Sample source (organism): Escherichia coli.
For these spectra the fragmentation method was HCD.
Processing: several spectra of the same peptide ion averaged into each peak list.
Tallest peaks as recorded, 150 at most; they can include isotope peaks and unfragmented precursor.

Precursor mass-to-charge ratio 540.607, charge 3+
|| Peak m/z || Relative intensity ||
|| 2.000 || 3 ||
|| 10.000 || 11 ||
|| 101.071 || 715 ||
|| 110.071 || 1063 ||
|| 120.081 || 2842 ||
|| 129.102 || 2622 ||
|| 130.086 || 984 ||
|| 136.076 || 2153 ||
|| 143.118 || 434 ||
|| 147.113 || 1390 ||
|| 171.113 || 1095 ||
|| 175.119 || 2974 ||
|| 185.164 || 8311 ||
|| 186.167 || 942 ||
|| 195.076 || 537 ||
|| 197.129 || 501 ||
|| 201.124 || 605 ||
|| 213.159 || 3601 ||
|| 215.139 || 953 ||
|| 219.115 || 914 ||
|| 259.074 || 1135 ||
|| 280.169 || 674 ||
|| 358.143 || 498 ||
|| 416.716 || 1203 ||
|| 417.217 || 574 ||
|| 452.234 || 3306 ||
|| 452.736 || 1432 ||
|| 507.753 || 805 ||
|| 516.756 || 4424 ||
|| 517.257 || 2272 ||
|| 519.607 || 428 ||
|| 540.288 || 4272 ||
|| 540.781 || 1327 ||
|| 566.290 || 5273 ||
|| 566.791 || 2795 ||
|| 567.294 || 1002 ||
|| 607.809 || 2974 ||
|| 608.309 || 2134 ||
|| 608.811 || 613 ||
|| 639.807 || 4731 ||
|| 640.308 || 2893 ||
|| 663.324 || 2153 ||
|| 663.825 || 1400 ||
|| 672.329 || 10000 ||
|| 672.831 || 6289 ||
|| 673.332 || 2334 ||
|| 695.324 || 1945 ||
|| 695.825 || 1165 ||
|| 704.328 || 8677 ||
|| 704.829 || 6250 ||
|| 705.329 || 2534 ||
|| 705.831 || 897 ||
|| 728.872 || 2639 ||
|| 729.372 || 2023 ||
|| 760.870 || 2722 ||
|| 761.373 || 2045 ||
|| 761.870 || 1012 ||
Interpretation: VLEM[Oxidation]VEAGSELRDR (very strong)
Formula: C66H114N20O25S | Theoretical neutral mass: 1618.7985 Da | Species: Escherichia coli
Labelled peaks: 175.12: y1, 280.17: y4^2, 416.72: y7^2, 452.23: y8^2, 516.76: y9^2, 566.29: y10^2, 639.81: y11^2, 704.33: y12^2, 760.87: y13^2, 213.16: b2, 507.75: y9-18^2, 607.81: y11-64^2, 672.33: y12-64^2, 695.32: y12-18^2, 728.87: y13-64^2, 185.16: a2, 186.17: a2 isotope, 417.22: y7^2 isotope, 452.74: y8^2 isotope, 517.26: y9^2 isotope, 566.79: y10^2 isotope, 567.29: y10^2 2nd isotope, 608.31: y11-64^2 isotope, 608.81: y11-64^2 2nd isotope, 640.31: y11^2 isotope, 672.83: y12-64^2 isotope, 673.33: y12-64^2 2nd isotope, 695.83: y12-18^2 isotope, 704.83: y12^2 isotope, 705.33: y12^2 2nd isotope, 705.83: y12^2 3rd isotope, 729.37: y13-64^2 isotope, 761.37: y13^2 isotope, 761.87: y13^2 2nd isotope